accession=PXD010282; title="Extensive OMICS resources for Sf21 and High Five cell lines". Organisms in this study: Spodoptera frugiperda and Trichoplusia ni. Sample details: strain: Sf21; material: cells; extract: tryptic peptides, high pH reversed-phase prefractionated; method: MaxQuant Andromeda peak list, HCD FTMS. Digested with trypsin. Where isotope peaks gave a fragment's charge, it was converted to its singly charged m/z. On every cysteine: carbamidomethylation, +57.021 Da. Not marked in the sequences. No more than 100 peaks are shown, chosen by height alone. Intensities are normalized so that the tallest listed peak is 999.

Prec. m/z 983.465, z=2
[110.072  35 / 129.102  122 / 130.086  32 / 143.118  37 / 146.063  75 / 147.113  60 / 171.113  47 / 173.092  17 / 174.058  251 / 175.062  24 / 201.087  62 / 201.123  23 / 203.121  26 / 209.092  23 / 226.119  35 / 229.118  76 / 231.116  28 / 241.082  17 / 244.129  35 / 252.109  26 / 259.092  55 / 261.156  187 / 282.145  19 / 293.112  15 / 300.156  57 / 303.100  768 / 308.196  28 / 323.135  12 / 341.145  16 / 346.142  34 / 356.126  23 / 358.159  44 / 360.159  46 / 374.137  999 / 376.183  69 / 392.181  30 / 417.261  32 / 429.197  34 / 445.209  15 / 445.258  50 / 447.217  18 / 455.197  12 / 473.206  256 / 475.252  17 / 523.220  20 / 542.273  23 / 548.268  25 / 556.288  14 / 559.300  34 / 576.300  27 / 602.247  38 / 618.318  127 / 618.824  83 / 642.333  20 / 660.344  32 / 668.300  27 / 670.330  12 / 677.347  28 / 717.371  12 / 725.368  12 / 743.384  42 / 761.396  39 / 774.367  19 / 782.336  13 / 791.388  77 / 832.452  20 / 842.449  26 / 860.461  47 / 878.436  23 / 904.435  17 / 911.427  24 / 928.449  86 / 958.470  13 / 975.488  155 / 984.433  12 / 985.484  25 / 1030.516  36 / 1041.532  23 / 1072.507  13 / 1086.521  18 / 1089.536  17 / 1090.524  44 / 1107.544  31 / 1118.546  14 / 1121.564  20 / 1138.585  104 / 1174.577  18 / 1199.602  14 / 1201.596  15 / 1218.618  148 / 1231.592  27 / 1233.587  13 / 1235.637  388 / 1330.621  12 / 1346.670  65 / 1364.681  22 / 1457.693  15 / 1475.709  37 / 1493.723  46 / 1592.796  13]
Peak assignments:
y1 +K: 147.11
y2 +N: 261.16
y3 +D: 376.18
y4 +V: 475.25
y5 +T: 576.30
y6 +T: 677.35
y7 +N: 791.39
y8 +H: 928.45
y9 +L: 1041.53
y10 +P: 1138.59
y11 +P: 1235.64
y11²⁺: 618.32
y12 +E: 1364.68
y13 +E: 1493.72
y14 +V: 1592.80
b1 +[Acetyl]-M: 174.06
b2 +E: 303.10
b3 +A: 374.14
b4 +V: 473.21
b5 +E: 602.25
y1-H2O: 129.10
y1-NH3: 130.09
y2-NH3: 244.13
y7-NH3: 774.37
y8-NH3: 911.43
y10-NH3: 1121.56
y11-NH3: 1218.62
y12-H2O: 1346.67
y13-H2O: 1475.71
b3-H2O: 356.13
b4-H2O: 455.20
a1: 146.06
a3: 346.14
a4: 445.21
int(AV-CO): 143.12
int(AV): 171.11
int(EA-CO): 173.09
int(EA): 201.09
int(TV): 201.12
int(VE): 229.12
int(EE-H2O): 241.08
int(HN): 252.11
int(EE): 259.09
int(EAV-H2O): 282.15
int(EAV): 300.16
int(PPL): 308.20
int(VEE): 358.16
int(EAVE): 429.20
int(PPLH): 445.26
int(PPLHN): 559.30
int(PPLHNT): 660.34
Imm-H: 110.07
b1 M+1: 175.06
y11²⁺ M+1: 618.82
ID: [Acetyl]-MEAVEEPPLHNTTVDNK
Est. probability: 99%
Mods: acetylation on the N-terminus
Calculated mass: 1964.9150 Da
Intensity explained: 81%
Stretches of unproven order: none